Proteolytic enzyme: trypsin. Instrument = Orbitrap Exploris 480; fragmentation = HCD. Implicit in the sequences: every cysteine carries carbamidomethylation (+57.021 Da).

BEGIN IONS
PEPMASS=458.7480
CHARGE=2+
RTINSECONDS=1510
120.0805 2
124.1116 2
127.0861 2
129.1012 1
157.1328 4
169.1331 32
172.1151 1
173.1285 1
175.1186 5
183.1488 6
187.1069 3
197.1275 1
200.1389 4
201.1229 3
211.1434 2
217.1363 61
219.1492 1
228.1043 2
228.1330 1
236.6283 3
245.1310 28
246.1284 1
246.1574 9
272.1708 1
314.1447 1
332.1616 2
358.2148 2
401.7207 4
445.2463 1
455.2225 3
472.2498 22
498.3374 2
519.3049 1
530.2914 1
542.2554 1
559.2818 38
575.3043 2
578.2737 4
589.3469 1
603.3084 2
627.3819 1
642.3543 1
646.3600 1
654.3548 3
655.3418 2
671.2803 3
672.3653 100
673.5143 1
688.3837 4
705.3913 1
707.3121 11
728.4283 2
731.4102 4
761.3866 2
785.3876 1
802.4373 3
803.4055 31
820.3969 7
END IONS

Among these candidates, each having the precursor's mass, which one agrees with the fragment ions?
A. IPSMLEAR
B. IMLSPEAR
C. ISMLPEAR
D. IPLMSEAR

Option B: IMLSPEAR. Matched b and y ions by option: 4 for A, 10 for B, 8 for C and 4 for D.

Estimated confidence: 0.99
Explained peaks: int. LS-CO (173.1285), y1 (175.1186), int. LS (201.1229), a2 (217.1363), y4 2+ (236.6283), b2 (245.1310), y2 (246.1574), int. MLS (332.1616), b3 (358.2148), b4 (445.2463), y4-NH3 (455.2225), y4 (472.2498), y5-NH3 (542.2554), y5 (559.2818), y6-H2O (654.3548), y6-NH3 (655.3418), y6 (672.3653), y7-H2O (785.3876), y7 (803.4055)